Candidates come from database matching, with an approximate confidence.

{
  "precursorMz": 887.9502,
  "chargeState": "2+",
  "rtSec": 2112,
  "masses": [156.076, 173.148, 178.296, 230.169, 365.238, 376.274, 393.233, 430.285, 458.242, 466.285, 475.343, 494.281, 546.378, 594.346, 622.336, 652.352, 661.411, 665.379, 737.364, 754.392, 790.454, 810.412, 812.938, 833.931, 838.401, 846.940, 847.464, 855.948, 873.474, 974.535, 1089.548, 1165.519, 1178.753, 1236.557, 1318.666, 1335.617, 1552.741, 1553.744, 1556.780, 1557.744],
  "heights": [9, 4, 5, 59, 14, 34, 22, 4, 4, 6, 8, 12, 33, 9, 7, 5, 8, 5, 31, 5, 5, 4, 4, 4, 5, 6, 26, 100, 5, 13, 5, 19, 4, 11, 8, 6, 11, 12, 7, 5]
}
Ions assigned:
| m/z | ion |
|---|---|
| 230.169 | intact tag |
| 365.238 | a1 |
| 376.274 | y1 |
| 393.233 | b1 |
| 466.285 | a2 |
| 475.343 | y2 |
| 494.281 | b2 |
| 546.378 | y3 |
| 594.346 | a3 |
| 622.336 | b3 |
| 661.411 | y4 |
| 737.364 | b4 |
| 790.454 | y5 |
| 810.412 | a5 |
| 838.401 | b5 |
| 855.948 | p-CH4SO²⁺ |
| 974.535 | y7-CH4SO |
| 1165.519 | b8-CH4SO |
| 1236.557 | b9-CH4SO |
| 1318.666 | y10-CH4SO |
| 1335.617 | b10-CH4SO |
Peptide call: [TMT6plex]-YTQDTM[Oxidation]EDAVK[TMT6plex] (near certain, 99%)
Mods: a TMT 6/10/11-plex tag on the N-terminus, oxidation on M6 and a TMT 6/10/11-plex tag on K11 | Calculated monoisotopic mass: 1773.8861 Da | Mass error: -0.1 ppm | Explained intensity: 76% | Bonds covered: 10 of 10 | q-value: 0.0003 | Protein match: von Willebrand factor A domain-containing protein 5A (Vwa5a, Q99KC8) | Position in protein: 345-355 | Observed mass: 1773.886 Da | Residues the ladder does not order: none

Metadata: Species in the dataset: Homo sapiens and Mus musculus. Sample conditions: method: TMT isobaric labelling, high pH reversed-phase fractionation, nanoLC-MS/MS DDA; fraction: fraction 7. Protease: trypsin. The fragmentation method was HCD.